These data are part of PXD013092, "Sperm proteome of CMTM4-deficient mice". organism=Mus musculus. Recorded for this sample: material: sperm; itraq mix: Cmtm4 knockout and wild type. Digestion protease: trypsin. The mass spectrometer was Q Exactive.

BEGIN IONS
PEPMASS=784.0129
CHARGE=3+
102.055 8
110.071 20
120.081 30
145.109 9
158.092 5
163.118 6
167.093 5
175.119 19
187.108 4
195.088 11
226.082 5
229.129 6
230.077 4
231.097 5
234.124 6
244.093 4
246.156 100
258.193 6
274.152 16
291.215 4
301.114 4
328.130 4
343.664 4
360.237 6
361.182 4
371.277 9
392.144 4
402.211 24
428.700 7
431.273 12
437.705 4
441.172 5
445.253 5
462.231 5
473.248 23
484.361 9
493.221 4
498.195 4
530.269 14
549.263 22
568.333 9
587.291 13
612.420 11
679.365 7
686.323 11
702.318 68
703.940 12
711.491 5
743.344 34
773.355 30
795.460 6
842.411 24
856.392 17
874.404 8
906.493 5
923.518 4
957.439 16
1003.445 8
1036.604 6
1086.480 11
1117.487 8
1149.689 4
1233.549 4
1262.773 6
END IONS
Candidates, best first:
1. (+144.10)-EQAGGDATENFEDVGHSTDAR	firm, 99%
Formula: C92[13C]3H144N29[15N]O40; Calculated monoisotopic mass: 2349.0227 Da; Mass error: -2.5 ppm; Matched intensity: 79%; Cleavages seen: 20 of 20; Protein match: Cytochrome b5 (Cyb5a, P56395); Protein's organism: Mus musculus; Residues whose order the peaks leave open: none
Matched peaks: imm(E) (102.06) | imm(H) (110.07) | imm(F) (120.08) | tag ion (145.11) | y1-NH3 (158.09) | internal GH-CO (167.09) | y1 (175.12) | internal GH (195.09) | internal EN-H2O (226.08) | y2-NH3 (229.13) | internal GGD (230.08) | internal TE (231.10) | internal EN (244.09) | y2 (246.16) | b1 (274.15) | internal AGGD (301.11) | y6^2+ (343.66) | y3 (361.18) | internal FED (392.14) | b2 (402.21) | internal HSTD (441.17) | a3 (445.25) | y4 (462.23) | b3 (473.25) | b4 (530.27) | y5 (549.26) | b5 (587.29) | y6 (686.32) | b6 (702.32) | y7 (743.34) | b7 (773.36) | y8 (842.41) | b8-H2O (856.39) | b8 (874.40) | y9 (957.44) | b9 (1003.45) | y10 (1086.48) | b10 (1117.49) | y11 (1233.55)